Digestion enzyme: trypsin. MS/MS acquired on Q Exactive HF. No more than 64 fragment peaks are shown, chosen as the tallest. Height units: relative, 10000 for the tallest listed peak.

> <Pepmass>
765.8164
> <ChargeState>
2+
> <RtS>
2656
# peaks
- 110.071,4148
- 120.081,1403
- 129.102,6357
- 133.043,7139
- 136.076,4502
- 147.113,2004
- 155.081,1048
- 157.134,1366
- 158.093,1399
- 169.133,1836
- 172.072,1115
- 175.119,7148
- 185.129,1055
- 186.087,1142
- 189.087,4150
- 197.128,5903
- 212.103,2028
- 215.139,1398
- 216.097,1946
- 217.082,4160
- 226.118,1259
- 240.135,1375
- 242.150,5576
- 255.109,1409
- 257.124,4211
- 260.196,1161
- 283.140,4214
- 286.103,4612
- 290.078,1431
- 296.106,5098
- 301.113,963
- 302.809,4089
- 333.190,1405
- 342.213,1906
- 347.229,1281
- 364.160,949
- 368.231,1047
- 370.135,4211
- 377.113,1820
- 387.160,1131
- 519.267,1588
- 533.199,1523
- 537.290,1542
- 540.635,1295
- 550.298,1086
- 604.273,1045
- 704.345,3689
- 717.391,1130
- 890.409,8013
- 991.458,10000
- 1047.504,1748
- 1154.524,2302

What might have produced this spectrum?
SEC[Carbamidomethyl]YTGENAWSAR (0.99)

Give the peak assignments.
C(cam) immonium 133.04 | Y immonium 136.08 | y1-NH3 158.09 | y1 175.12 | a2 189.09 | b2 217.08 | int(GEN) 301.11 | y3 333.19 | b3 377.11 | y4 519.27 | y6 704.35 | y8 890.41 | y9 991.46 | y10 1154.52

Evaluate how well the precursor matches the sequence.
The m/z calculates to 765.8175, so the error is -1.5 ppm.

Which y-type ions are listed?
y1, y3, y4, y6, y8, y9 and y10.

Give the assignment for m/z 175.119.
The peak at m/z 175.119 is assigned to y1, which represents the last residue (R), charge 1+.